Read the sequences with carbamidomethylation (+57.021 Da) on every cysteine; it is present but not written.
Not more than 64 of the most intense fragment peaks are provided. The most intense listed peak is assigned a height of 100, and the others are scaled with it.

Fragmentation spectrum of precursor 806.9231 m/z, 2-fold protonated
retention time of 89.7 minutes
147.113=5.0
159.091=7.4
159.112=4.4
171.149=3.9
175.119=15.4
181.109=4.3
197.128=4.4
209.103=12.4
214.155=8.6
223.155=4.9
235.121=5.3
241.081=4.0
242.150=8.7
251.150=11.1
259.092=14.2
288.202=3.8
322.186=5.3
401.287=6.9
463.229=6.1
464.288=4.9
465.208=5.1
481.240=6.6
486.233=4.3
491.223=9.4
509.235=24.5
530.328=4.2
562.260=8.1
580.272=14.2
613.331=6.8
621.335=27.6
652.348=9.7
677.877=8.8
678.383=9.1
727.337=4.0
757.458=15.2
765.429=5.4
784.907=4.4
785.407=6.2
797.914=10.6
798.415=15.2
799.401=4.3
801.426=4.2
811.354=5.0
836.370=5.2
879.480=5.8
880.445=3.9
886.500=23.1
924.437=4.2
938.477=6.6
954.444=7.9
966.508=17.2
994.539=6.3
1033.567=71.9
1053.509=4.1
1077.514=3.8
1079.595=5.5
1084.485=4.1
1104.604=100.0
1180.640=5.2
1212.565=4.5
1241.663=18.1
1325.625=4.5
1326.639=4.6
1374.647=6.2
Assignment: [Acetyl]-TDLHAFENLEIIR, probability 0.99
Modifications: acetylation on the N-terminus; Elemental formula: C72H113N19O23; Calculated monoisotopic mass: 1611.8257 Da; Error: +3.7 ppm; Intensity explained: 69%; Source protein: Epidermal growth factor receptor (EGFR, P00533); Position in protein: 415-427; Protein's organism: Homo sapiens; Observed mass: 1611.832 Da; Residues the ladder does not order: T1-D2, N8-L9
Interpreted peaks:
147.113=5.0 ?
159.091=7.4 ?
159.112=4.4 ?
171.149=3.9 ?
175.119=15.4 y1+
181.109=4.3 internal HA-CO
197.128=4.4 ?
209.103=12.4 internal HA
214.155=8.6 ?
223.155=4.9 internal LH-CO
235.121=5.3 ?
241.081=4.0 b2-H2O+
242.150=8.7 ?
251.150=11.1 internal LH
259.092=14.2 b2+
288.202=3.8 y2+
322.186=5.3 internal LHA
401.287=6.9 y3+
463.229=6.1 ?
464.288=4.9 ?
465.208=5.1 ?
481.240=6.6 a4+
486.233=4.3 ?
491.223=9.4 b4-H2O+
509.235=24.5 b4+
530.328=4.2 y4+
562.260=8.1 b5-H2O+
580.272=14.2 b5+
613.331=6.8 ?
621.335=27.6 y10++
652.348=9.7 ?
677.877=8.8 y11++
678.383=9.1 y11++ iso1
727.337=4.0 b6+
757.458=15.2 y6+
765.429=5.4 ?
784.907=4.4 ?
785.407=6.2 ?
797.914=10.6 prec-H2O++
798.415=15.2 prec-H2O++ iso1
799.401=4.3 ?
801.426=4.2 ?
811.354=5.0 ?
836.370=5.2 ?
879.480=5.8 ?
880.445=3.9 ?
886.500=23.1 y7+
924.437=4.2 ?
938.477=6.6 ?
954.444=7.9 ?
966.508=17.2 ?
994.539=6.3 ?
1033.567=71.9 y8+
1053.509=4.1 ?
1077.514=3.8 ?
1079.595=5.5 ?
1084.485=4.1 ?
1104.604=100.0 y9+
1180.640=5.2 ?
1212.565=4.5 ?
1241.663=18.1 y10+
1325.625=4.5 b11+
1326.639=4.6 b11+ iso1
1374.647=6.2 ?

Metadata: The material is from Homo sapiens. Sample details: material: cells; genotype: wild type EGFR; extract: EGFR immunoprecipitate; method: AP-MS, Q Exactive. The proteins were cleaved with trypsin. The fragmentation method was HCD.